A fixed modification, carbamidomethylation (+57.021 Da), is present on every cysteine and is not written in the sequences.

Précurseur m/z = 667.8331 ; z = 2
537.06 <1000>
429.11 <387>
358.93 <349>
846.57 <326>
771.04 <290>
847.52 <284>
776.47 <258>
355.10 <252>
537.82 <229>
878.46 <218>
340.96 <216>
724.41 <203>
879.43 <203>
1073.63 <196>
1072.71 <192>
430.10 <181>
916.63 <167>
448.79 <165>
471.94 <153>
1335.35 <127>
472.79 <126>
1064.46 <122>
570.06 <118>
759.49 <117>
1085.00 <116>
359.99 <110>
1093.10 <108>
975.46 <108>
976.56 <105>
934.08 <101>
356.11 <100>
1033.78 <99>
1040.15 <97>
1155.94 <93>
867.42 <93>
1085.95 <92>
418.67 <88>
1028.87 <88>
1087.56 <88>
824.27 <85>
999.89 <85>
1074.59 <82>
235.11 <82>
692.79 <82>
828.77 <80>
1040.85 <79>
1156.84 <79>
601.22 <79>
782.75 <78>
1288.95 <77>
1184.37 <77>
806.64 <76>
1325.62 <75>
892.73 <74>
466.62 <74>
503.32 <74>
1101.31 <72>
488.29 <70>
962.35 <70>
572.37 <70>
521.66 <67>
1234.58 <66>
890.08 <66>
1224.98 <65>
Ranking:
- DFPESSAIEALR (confidence 0.99)
Modified residues: none
Chemical formula: C58H91N15O21
Calculated mass: 1333.6514 Da
Share of listed intensity explained: 25%
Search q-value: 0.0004
Species: Homo sapiens
Labelled peaks: a2 (235.11); y3 (358.93); y3 isotope (359.99); y4 (488.29); y10^2 (537.06); y7 (759.49); y8 (846.57); y9 (975.46); y10 (1072.71)

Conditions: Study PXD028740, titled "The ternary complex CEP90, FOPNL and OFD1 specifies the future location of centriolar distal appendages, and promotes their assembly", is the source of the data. Sampled organism(s): Homo sapiens. Recorded for this sample: strain: HEK293 Flp-In T-REx; material: centrosome-nucleus complexes; extract: streptavidin pull-down (BioID). Proteolysis: trypsin. Spectra from Orbitrap Fusion, fragmentation method CID. MS2 resolution: low (0.5 m/z tolerance).